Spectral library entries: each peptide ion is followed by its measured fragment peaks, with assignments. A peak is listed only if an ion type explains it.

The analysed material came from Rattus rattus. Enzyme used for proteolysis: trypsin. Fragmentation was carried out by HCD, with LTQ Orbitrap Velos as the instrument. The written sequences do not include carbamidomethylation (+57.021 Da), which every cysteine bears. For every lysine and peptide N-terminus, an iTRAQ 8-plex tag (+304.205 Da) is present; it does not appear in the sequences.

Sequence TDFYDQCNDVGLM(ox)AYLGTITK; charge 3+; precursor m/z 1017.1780
133.04 7 immonium C(cam)
136.08 24 immonium Y
171.11 10 GL internal
191.08 13 M(ox)A-CO internal
219.08 24 M(ox)A internal
230.08 6 ND internal
261.13 8 LM(ox) internal
305.21 15 tag ion
318.15 32 GLM(ox) internal
332.16 8 LM(ox)A internal
382.14 19 M(ox)AY internal
389.19 16 GLM(ox)A internal
390.11 20 CND internal
406.26 20 b1+
417.22 8 VGLM(ox) internal
451.31 57 y1+
521.28 52 b2+
552.36 100 y2+
665.45 30 y3+
668.35 37 b3+
766.50 25 y4+
805.51 17 y5-H2O+
823.51 89 y5+
831.41 47 b4+
936.60 37 y6+
946.44 43 b5+
1074.49 31 b6+
1099.66 12 y7+
1170.69 9 y8+
Assignment confidence: 0.99

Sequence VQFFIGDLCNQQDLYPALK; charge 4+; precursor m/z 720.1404
101.07 8 immonium Q
133.04 12 immonium C(cam)
136.08 72 immonium Y
141.10 26 PA-CO internal
169.10 35 PA internal
243.11 9 NQ internal
244.09 7 QD internal
275.08 8 CN internal
282.18 6 PAL internal
286.14 10 IGD internal
305.21 14 tag ion
357.18 6 QDL internal
366.75 44 y4++
372.15 6 QQD internal
376.28 5 a1+
403.14 8 CNQ internal
404.28 56 b1+
448.28 4 y5++
451.32 72 y1+
486.20 8 NQQD internal
504.34 4 a2+
532.34 75 b2+
564.40 51 y2+
635.44 28 y3+
651.41 17 a3+
679.41 89 b3+
732.49 100 y4+
798.48 14 a4+
826.47 69 b4+
895.55 14 y5+
939.56 25 b5+
996.58 5 b6+
1111.61 31 b7+
1224.69 8 b8+
Assignment confidence: 0.99

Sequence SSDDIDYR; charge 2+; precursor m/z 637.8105
112.09 3 immonium R-NH3
136.08 19 immonium Y
157.11 2 y1-H2O+
158.09 10 y1-NH3+
175.12 30 y1+
201.12 2 DI-CO internal
229.12 2 DI internal
251.10 6 DY-CO internal
279.10 1 DY internal
318.09 3 SDD internal
320.17 2 y2-H2O+
321.16 14 y2-NH3+
338.18 100 y2+
344.15 2 DDI internal
392.24 4 b1+
436.18 2 y3-NH3+
453.21 2 y3+
566.29 5 y4+
594.30 5 b3+
681.32 4 y5+
691.32 2 b4-H2O+
709.33 13 b4+
937.44 2 b6+
Assignment confidence: 0.99

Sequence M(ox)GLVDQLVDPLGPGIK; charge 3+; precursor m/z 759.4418
101.07 9 immonium Q
127.09 15 GP-CO internal
155.08 33 GP internal
183.15 60 PL-CO internal
185.09 10 DP-CO internal
211.14 20 PL internal
212.10 21 GPG internal
213.09 14 DP internal
215.10 14 VD internal
244.09 26 DQ internal
268.17 27 PLG internal
305.21 17 tag ion
343.16 8 VDQ internal
359.74 17 y4++
388.25 24 y5++
445.27 18 b2-CH4SO+
451.31 100 y1+
452.24 45 b1+
509.27 43 b2+
558.35 26 b3-CH4SO+
564.40 21 y2+
594.35 20 a3+
621.42 29 y3+
622.35 70 b3+
657.42 20 b4-CH4SO+
718.47 44 y4+
721.42 42 b4+
772.45 38 b5-CH4SO+
775.49 42 y5+
836.45 35 b5+
900.51 34 b6-CH4SO+
964.50 57 b6+
985.63 14 y7+
1013.59 9 b7-CH4SO+
1077.59 10 b7+
Assignment confidence: 0.99